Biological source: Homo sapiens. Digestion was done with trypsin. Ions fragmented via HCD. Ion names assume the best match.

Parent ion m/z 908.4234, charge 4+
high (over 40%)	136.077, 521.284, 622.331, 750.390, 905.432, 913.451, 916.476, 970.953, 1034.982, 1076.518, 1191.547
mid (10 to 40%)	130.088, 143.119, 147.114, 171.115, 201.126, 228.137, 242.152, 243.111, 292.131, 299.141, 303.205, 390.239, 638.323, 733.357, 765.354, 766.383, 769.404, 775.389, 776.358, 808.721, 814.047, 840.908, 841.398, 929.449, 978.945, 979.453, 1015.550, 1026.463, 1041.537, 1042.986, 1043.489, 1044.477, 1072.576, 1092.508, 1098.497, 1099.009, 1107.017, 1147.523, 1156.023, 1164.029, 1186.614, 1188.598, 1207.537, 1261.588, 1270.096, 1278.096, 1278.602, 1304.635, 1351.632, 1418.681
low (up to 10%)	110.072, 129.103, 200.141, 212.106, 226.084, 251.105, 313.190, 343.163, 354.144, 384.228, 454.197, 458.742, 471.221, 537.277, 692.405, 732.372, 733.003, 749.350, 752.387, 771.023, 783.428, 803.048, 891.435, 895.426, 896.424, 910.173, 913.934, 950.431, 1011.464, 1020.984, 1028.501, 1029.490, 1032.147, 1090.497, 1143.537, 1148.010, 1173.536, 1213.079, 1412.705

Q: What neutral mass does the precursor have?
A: In daltons, 3629.664, from (m/z − 1.00728) × 4.

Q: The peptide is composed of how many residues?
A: The peptide is 32 residues long.

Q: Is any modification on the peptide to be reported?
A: Yes, the following: oxidation on M18.

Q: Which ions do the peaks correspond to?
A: y1 +K = 147.114, y3 +GV = 303.205, y4 +S = 390.239, y7 +QTM = 750.390, y8 +Y = 913.451, y9 +Y = 1076.518, y10 +D = 1191.547, y11 +L = 1304.635, y12 +N = 1418.681, b2 +AV = 171.115, b3 +A = 242.152, b4 +A = 313.190, b5 +A = 384.228, b6 +H = 521.284, b7 +T = 622.331, b8 +F = 769.404, b9 +F = 916.476, b9^2 = 458.742, b10 +V = 1015.550, b11 +G = 1072.576, b12 +N = 1186.614, b14 +PE = 1412.705, b15^2 +H = 775.389, b16^2 +M = 840.908, b17^2 +E = 905.432, b18^2 +M(ox) = 978.945, b19^2 +Q = 1042.986, b20^2 +Q = 1107.017, b21^2 +N = 1164.029, b21^3 = 776.358, b22^3 +L = 814.047, b23^2 +D = 1278.096, y1-H2O = 129.103, y1-NH3 = 130.088, y7-H2O = 732.372, y7-NH3 = 733.357, y8-NH3 = 896.424, y10-H2O = 1173.536, y13-NH3^2 = 765.354, b15-H2O^2 = 766.383, b20-NH3^2 = 1098.497, a2 = 143.119, internal NL-CO = 200.141, internal NP = 212.106, internal NL = 228.137, internal QN = 243.111, internal YQ = 292.131, internal NLD = 343.163, immonium H = 110.072, immonium Y = 136.077, b18^2+i = 979.453, b19^2+i = 1043.489, b23^2+i = 1278.602

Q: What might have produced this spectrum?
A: AVAAAHTFFVGNPEHMEM(ox)QQNLDYYQTMSGVK
Match confidence: confident, 98%

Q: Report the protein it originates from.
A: Prolyl 3-hydroxylase 1 (P3H1, Q32P28), residues 162 to 193.